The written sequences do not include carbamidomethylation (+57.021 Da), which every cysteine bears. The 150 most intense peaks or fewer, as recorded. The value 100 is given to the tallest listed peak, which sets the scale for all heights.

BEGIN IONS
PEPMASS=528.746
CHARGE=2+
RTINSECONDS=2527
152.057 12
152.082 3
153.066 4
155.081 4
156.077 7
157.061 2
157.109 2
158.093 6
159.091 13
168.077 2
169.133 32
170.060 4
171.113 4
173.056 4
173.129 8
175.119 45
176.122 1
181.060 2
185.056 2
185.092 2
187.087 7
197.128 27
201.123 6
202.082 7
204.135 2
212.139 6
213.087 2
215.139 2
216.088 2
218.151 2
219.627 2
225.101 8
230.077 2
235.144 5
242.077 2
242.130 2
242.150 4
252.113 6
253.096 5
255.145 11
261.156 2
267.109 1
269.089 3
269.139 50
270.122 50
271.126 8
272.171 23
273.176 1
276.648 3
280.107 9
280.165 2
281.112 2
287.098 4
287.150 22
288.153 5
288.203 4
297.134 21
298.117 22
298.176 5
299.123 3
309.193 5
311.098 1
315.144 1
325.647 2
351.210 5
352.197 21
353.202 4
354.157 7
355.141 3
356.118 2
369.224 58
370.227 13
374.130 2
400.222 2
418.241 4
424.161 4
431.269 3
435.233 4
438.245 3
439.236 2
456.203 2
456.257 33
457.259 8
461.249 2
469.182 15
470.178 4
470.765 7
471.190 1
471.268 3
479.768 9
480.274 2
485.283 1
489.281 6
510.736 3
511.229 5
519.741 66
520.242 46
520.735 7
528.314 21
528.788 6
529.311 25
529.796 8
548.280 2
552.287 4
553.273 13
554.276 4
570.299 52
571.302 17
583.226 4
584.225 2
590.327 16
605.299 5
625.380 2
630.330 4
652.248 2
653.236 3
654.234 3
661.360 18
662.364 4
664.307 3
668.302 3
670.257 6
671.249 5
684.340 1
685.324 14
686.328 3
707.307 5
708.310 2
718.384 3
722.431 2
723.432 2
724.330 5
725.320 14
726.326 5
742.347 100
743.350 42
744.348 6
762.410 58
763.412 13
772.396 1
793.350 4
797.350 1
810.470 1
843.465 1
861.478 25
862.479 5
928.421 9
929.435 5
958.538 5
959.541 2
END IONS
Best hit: QWGDNSPPR
Chance of being right: 99%
Mods: none
Formula: C45H65N15O15
Theoretical neutral mass: 1055.4785 Da
Intensity explained: 55%
Cleavages seen: 8 of 8
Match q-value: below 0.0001
Organism: Ruegeria pomeroyi
Order not shown by the fragments: none
Assignments: 157.109 (y1-H2O) | 158.093 (y1-NH3) | 159.091 (imm(W)) | 173.056 (internal GD) | 175.119 (y1) | 176.122 (y1 M+1) | 185.092 (internal SP) | 202.082 (internal NS) | 219.627 (y4-H2O^2) | 230.077 (internal DN) | 255.145 (y2-NH3) | 272.171 (y2) | 273.176 (y2 M+1) | 276.648 (y5-H2O^2) | 287.098 (internal GDN) | 287.150 (a2) | 288.153 (a2 M+1) | 297.134 (b2-H2O) | 298.117 (b2-NH3) | 299.123 (b2-NH3 M+1) | 315.144 (b2) | 352.197 (y3-NH3) | 353.202 (y3-NH3 M+1) | 354.157 (b3-H2O) | 355.141 (b3-NH3) | 369.224 (y3) | 370.227 (y3 M+1) | 374.130 (internal GDNS) | 438.245 (y4-H2O) | 456.203 (y8-NH3^2) | 456.257 (y4) | 457.259 (y4 M+1) | 469.182 (b4-H2O) | 519.741 (parent-H2O^2) | 520.242 (parent-H2O^2 M+1) | 552.287 (y5-H2O) | 553.273 (y5-NH3) | 554.276 (y5-NH3 M+1) | 570.299 (y5) | 571.302 (y5 M+1) | 583.226 (b5-H2O) | 584.225 (b5-H2O M+1) | 668.302 (y6-NH3) | 670.257 (b6-H2O) | 685.324 (y6) | 686.328 (y6 M+1) | 724.330 (y7-H2O) | 725.320 (y7-NH3) | 726.326 (y7-NH3 M+1) | 742.347 (y7) | 743.350 (y7 M+1) | 744.348 (y7 M+2) | 928.421 (y8)
Likely interfering peptide: VPVTATAGVSR (2+, m/z 529.30): 197.128 (b2) | 418.241 (y4) | 590.327 (y6) | 661.360 (y7) | 762.410 (y8) | 861.478 (y9)

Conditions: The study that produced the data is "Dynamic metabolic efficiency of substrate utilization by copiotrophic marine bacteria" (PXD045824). Species in the dataset: Alteromonas macleodii and Ruegeria pomeroyi DSS-3. Two copiotrophic marine bacteria, Ruegeria pomeroyi DSS-3 and Alteromonas macleodii MIT1002, were grown in batch culture on glucose, acetate, or both at equal carbon equivalents. Growth, uptake, respiration and gene and protein expression were followed through the growth cycle to understand determinants of bacterial growth and carbon use efficiency. Proteomes of biological triplicates were measured by label-free LC-MS/MS. Sample details: strain: DSS-3; material: cells; medium: glucose + acetate. The sample was digested using trypsin. Spectrometer: Orbitrap Fusion.